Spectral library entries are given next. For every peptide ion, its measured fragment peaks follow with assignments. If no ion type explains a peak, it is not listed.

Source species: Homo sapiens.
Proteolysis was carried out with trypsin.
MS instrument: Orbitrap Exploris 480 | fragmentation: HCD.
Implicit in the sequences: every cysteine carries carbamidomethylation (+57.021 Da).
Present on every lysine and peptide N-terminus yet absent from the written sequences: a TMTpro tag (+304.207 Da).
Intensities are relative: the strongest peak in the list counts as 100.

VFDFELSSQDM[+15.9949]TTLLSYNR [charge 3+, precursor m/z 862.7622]
- 120.081|81% immonium F
- 136.075|19% immonium Y
- 175.119|23% y1+
- 201.123|9% int(LS)
- 244.092|7% int(QD)
- 272.135|7% y2-NH3+
- 277.118|8% int(FE)
- 289.161|9% y2+
- 305.214|17% tag ion
- 331.125|8% int(SQD)
- 404.282|32% b1+
- 452.225|13% y3+
- 539.256|59% y4+
- 551.351|15% b2+
- 652.340|42% y5+
- 666.378|78% b3+
- 765.425|23% y6+
- 785.448|7% a4+
- 813.445|52% b4+
- 866.471|28% y7+
- 914.492|10% a5+
- 942.488|100% b5+
- 967.519|22% y8+
- 1050.556|16% y9-CH4SO+
- 1055.572|32% b6+
- 1124.590|7% b7-H2O+
- 1142.605|15% b7+
- 1165.582|23% y10-CH4SO+
- 1229.573|9% y10+
- 1293.644|8% parent++
- 1380.675|8% y12-CH4SO+
Estimated confidence: 99%